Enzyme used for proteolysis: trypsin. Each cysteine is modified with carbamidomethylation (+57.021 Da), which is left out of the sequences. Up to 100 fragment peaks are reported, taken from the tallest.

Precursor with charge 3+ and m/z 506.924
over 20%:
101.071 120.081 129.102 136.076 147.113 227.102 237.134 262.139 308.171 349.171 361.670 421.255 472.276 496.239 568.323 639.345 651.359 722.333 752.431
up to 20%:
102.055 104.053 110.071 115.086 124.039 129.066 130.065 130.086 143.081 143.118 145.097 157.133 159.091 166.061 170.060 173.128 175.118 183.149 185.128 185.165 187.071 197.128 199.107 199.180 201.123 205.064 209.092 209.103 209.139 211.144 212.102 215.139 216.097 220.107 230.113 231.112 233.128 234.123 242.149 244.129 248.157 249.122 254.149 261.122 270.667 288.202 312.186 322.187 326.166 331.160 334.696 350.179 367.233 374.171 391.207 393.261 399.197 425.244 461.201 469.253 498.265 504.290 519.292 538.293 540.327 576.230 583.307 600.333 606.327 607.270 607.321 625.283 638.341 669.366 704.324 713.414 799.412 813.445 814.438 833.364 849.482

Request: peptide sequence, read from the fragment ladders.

Neutral precursor mass: 1517.750 Da, from m/z 506.924 at charge 3+.

y series from the C-terminal end, starting value H2O + H+ (19.018):
y1 147.113: +128.095 = K
y2 262.139: +115.026 = D
y3 349.171: +87.032 = S
y4 496.239: +147.068 = F
y5 625.283: +129.044 = E
y6 722.333: +97.050 = P
Going from the last y ion to the whole peptide (MH+): 796.42 = a gap, not read here

b series, N-terminal end first, starting from the mass of a proton (1.007):
b2 237.134: +236.127 = a mass that would fit H + V
b3 308.171: +71.037 = A
b4 421.255: +113.084 = L/I
b5 568.323: +147.068 = F
b6 669.366: +101.043 = T

Between the cleavages of b 669.366 and y 722.333, by the precursor mass: 128.07 = Q

Result: [236.127]ALFTQPEFSDK, incomplete where a mass is shown. Any L could be I.

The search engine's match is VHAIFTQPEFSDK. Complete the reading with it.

236.127 Da is VH, whose residues add up to 236.127.
The peptide's calculated mass is 1517.751 Da.

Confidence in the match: 99%
Explained peaks: Imm-Q 101.071, Imm-E 102.055, Imm-H 110.071, Imm-F 120.081, y1-18 129.102, y1-17 130.086, y1 147.113, int AI-28 157.133, int AI 185.128, int PE-28 199.107, int PE-18 209.092, int HA 209.103, a2 209.139, int TQ-18 212.102, int PE 227.102, int TQ 230.113, int FT-18 231.112, b2 237.134, y2-18 244.129, int FT 249.122, y2 262.139, b3 308.171, int HAI 322.187, y3-18 331.160, y3 349.171, y6^2+ 361.670, int PEF 374.171, a4 393.261, b4 421.255, int PEFS 461.201, int HAIF 469.253, y4 496.239, a5 540.327, b5 568.323, int PEFSD 576.230, y5-18 607.270, y5 625.283, b6-18 651.359, b6 669.366, y6-18 704.324, y6 722.333, y7-17 833.364